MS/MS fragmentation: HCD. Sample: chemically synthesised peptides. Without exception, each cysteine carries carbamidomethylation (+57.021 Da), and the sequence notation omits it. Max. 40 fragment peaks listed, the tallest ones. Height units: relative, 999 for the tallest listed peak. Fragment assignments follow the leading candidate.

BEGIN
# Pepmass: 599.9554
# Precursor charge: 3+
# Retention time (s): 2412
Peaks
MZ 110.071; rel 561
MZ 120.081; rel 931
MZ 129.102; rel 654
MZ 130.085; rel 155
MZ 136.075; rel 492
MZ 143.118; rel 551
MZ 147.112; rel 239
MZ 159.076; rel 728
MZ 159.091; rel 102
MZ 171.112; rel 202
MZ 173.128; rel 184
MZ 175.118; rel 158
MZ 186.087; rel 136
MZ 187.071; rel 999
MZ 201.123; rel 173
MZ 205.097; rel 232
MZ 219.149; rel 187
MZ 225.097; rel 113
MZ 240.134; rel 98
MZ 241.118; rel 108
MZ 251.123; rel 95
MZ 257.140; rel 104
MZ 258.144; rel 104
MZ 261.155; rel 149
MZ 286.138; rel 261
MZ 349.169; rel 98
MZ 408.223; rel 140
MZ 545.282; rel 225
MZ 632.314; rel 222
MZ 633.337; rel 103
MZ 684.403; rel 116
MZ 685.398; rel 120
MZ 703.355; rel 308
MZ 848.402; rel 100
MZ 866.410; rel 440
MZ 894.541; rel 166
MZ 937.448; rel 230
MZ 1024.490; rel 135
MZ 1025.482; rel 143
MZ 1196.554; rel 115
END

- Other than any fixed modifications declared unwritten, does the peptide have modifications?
  No, none.

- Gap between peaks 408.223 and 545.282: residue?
  It works out to 137.059, which fits histidine (H) (residue mass 137.059).

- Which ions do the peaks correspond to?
  147.112  y1
261.155  y2
408.223  y3
545.282  y4
632.314  y5
703.355  y6
866.410  y7
937.448  y8
1024.490  y9
187.071  b2
286.138  b3
129.102  y1-H2O
130.085  y1-NH3
848.402  y7-H2O
159.076  a2
258.144  a3
143.118  int(AV-CO)
171.112  int(AV)
205.097  int(FG)
225.097  int(SH)
110.071  H immonium
120.081  F immonium
136.075  Y immonium

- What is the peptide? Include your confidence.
  #1 DAVFGLGNSAYASHFNK (confidence 99%)

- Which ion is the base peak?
  You are looking at b2 at m/z 187.071, which corresponds to the first 2 residues (DA), charge 1+.

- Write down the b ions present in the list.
  b2 and b3.

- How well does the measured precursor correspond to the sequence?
  Against the calculated m/z of 599.9567, the error is -2.1 ppm.